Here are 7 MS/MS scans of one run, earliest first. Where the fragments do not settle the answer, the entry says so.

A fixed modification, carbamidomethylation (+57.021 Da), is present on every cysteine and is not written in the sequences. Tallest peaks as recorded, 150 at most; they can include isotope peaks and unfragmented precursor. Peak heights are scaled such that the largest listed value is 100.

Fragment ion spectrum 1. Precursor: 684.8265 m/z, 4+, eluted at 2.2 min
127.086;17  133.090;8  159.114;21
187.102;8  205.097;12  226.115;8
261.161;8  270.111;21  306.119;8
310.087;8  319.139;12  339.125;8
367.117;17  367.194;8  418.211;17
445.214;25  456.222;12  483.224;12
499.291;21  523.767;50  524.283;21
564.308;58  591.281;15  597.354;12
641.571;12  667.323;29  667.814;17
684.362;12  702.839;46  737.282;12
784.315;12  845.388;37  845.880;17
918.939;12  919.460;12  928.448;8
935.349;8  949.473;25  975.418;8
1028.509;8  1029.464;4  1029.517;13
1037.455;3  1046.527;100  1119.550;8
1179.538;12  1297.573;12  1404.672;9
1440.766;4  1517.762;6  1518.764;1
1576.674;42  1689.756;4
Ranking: not identified

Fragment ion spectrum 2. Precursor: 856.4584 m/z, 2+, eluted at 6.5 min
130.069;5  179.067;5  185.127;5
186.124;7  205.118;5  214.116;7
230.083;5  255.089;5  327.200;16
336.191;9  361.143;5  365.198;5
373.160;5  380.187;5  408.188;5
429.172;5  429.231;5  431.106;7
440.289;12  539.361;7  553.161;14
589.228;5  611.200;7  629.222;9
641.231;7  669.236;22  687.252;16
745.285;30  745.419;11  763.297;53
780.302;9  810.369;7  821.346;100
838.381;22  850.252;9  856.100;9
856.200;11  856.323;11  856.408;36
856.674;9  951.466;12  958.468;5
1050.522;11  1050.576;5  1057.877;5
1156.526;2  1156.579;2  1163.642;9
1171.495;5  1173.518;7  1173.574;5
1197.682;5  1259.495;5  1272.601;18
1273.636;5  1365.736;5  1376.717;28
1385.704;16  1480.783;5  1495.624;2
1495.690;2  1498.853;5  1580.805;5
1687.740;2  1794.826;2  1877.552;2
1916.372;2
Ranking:
1. NVLIVNTNSGGHAVIGF (0.80)
Matched peaks: 336.19: y3, 958.47: y10, 1173.57: y12, 1385.70: y14, 214.12: b2, 327.20: b3, 440.29: b4, 539.36: b5, 1376.72: b14, 745.42: b15^2, 1156.53: y12-17, 1480.78: y15-18, 1580.81: y16-17, 186.12: a2

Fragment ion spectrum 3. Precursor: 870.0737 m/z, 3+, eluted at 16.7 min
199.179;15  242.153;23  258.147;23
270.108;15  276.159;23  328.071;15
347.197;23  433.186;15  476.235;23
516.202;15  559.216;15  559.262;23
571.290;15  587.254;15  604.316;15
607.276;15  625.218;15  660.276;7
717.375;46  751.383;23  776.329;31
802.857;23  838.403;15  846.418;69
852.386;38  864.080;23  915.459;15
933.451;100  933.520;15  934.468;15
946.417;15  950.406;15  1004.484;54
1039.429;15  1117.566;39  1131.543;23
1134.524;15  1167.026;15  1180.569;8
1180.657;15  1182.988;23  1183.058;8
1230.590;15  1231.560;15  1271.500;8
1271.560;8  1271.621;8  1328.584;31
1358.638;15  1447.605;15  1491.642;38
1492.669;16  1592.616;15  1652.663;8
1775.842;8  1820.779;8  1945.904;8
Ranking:
1. ILQS(ph)ESFKEEGYLASELQEAEK (0.65)
2. ILQSES(ph)FKEEGYLASELQEAEK (0.35)
The site of the modification is ambiguous.
Matched peaks under the best match: 276.16: y2, 347.20: y3, 476.24: y4, 717.38: y6, 846.42: y7, 933.45: y8, 1004.48: y9, 1117.57: y10, 1271.56: b10, 1328.58: b11, 1491.64: b12, 802.86: b13^2, 946.42: b16^2, 1167.03: b20^2, 1231.56: b21^2, 258.15: y2-18, 915.46: y8-18, 1182.99: y20-17^2, 1230.59: b11-98, 199.18: a2, 864.08: prec-18^3

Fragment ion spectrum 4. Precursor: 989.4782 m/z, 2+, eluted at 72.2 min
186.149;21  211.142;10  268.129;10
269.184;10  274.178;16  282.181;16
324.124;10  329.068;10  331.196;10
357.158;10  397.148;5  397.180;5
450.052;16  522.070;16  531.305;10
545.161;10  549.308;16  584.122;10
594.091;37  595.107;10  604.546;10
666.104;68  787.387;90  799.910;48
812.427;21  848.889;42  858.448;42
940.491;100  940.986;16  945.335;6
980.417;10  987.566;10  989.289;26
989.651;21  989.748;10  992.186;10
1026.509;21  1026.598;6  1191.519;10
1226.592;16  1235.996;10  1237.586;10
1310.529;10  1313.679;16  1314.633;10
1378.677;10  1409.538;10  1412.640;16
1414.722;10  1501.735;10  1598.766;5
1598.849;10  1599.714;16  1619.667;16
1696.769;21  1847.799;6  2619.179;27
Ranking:
1. PLAPSTSSLS(ph)VAPAESEVR (0.95)
Modifications: phosphorylation on S10
Molecular formula: C81H137N22O33P
Bonds covered: 6 of 18
Matched peaks: 787.39: y7, 858.45: y8, 1237.59: y11, 1599.71: y15, 1696.77: y16, 848.89: y16^2, 211.14: b2, 282.18: b3, 1026.51: y10-98, 1313.68: y13-98, 1414.72: y14-98, 1501.74: y15-98, 1598.77: y16-98, 799.91: y16-98^2, 549.31: b6-18, 940.49: prec-98^2, 940.99: prec-98^2 iso1

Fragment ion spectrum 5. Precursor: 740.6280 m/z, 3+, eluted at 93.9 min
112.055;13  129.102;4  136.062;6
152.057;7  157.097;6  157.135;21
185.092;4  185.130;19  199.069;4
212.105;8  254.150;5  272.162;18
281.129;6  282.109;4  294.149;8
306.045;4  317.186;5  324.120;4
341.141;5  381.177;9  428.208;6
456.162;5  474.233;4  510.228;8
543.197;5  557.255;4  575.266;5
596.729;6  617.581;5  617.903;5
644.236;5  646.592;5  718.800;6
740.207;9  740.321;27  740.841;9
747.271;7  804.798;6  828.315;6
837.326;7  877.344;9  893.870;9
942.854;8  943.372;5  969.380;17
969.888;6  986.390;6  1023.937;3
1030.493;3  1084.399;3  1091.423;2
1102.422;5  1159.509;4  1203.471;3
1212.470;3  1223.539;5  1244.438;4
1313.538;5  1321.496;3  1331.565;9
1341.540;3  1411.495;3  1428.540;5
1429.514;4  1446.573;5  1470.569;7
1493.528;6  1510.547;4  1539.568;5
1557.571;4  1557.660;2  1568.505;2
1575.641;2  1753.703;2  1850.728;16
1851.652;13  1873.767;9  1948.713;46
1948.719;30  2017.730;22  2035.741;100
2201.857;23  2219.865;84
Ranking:
1. ALSPNEDGDETRS(ph)EEESM(ox)K (0.85)
2. ALSPNEDGDET(ph)RSEEESM(ox)K (0.10)
The site of the modification is ambiguous.
Modifications: phosphorylation on S13 and oxidation on M18
Molecular formula: C83H135N24O43PS
Bonds covered: 11 of 18
Matched peaks under the best match: 294.15: y2, 381.18: y3, 510.23: y4, 1091.42: y8, 596.73: y9^2, 1321.50: y10, 1493.53: y12, 747.27: y12^2, 804.80: y13^2, 1851.65: y15, 1948.71: y16, 2035.74: y17, 185.13: b2, 272.16: b3, 129.10: y1-18, 575.27: y5-64, 837.33: y7-98, 1223.54: y10-98, 1753.70: y15-98, 877.34: y15-98^2, 1850.73: y16-98, 2017.73: y17-18, 969.38: y17-98^2, 254.15: b3-18, 157.14: a2, 2219.87: prec, 157.10: internal-SP-28, 185.09: internal-SP, 212.11: internal-PN, 969.89: y17-98^2 iso1

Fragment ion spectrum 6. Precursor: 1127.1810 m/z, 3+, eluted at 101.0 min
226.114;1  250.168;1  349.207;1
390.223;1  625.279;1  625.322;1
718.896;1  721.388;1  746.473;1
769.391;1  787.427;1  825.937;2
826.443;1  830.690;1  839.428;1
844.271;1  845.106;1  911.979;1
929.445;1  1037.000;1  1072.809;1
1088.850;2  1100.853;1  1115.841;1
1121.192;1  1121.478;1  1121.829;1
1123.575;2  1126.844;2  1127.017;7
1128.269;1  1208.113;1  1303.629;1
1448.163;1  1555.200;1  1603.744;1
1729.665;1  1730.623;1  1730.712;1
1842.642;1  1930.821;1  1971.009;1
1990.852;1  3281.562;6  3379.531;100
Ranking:
1. PQFDHQNS(ph)SVSSYGDLPELQRPETSPLDR (0.20)
2. PQFDHQNSS(ph)VSSYGDLPELQRPETSPLDR (0.15)
3. PQFDHQNSSVS(ph)SYGDLPELQRPETSPLDR (0.15)
The site of the modification is ambiguous.
Matched peaks under the best match: 769.39: y13^2, 825.94: y14^2, 911.98: y16^2, 1037.00: y18^2, 226.11: b2, 625.28: b5, 1729.67: b15, 1208.11: y22-98^2, 1121.19: prec-18^3, 3379.53: prec, 826.44: y14^2 iso1

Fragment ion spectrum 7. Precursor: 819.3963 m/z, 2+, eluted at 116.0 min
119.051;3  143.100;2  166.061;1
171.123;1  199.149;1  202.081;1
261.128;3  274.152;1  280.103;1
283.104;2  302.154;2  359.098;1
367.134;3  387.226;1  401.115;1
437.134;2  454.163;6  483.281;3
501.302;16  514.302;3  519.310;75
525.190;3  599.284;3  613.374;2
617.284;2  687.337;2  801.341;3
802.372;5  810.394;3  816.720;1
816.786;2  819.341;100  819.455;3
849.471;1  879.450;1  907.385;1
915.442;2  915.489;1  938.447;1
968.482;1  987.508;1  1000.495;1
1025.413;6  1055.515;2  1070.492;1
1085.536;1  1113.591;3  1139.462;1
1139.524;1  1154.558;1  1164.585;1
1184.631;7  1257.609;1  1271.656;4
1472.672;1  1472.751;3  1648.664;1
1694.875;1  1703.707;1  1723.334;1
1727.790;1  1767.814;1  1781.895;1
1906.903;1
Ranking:
1. VVPGFLGGSADLASSNM(ox) (0.85)
Modifications: oxidation on M17
Molecular formula: C70H112N18O25S
Bonds covered: 6 of 16
Matched peaks: 367.13: y3, 454.16: y4, 525.19: y5, 1025.41: y11, 613.37: b6, 1000.50: b11, 1113.59: b12, 1184.63: b13, 1271.66: b14, 1472.75: b16, 437.13: y4-17, 810.39: prec-18^2, 202.08: internal-GGS

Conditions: The material is from Arabidopsis thaliana. Phosphopeptide-enriched protein digests from Arabidopsis plants analysed by LC-MS/MS on a TripleTOF 5600. The peptides result from digestion with trypsin. Acquisition was done on TripleTOF 5600.